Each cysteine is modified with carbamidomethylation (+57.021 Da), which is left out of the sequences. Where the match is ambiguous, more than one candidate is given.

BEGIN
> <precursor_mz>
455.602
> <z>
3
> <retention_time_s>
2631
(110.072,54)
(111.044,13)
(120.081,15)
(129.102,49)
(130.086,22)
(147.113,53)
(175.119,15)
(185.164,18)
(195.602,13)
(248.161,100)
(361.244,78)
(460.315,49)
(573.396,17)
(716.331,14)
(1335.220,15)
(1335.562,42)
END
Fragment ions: 110.072 -> immonium H, 129.102 -> y1-H2O, 130.086 -> y1-NH3, 147.113 -> y1, 248.161 -> y2, 361.244 -> y3, 460.315 -> y4, 573.396 -> y5
Plausible peptides:
1) NNLEHALLVLTK - 90%
PTMs: none
Chemical formula: C61H105N17O18
Explained intensity: 74%
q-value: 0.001
Species: Bacillus subtilis
Order not fixed by the main ion series: N1-L7

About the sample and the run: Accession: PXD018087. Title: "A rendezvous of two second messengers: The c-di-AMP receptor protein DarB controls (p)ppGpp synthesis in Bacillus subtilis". Sample species: Bacillus subtilis subsp. subtilis str. 168. The study sought binding partners of the c-di-AMP receptor protein DarB in Bacillus subtilis. His-tagged DarB immobilised on a Ni-NTA column was incubated with B. subtilis crude extract, with an empty vector column as control. In vivo, Strep-tagged DarB or an empty vector was enriched from cells grown at low or high potassium, and co-eluting proteins were identified by LC-MS/MS of gel bands. The sample: strain: 168; material: affinity pull-down eluate; extract: SDS-PAGE gel band, in-gel trypsin digest. Protease: trypsin. These are HCD spectra.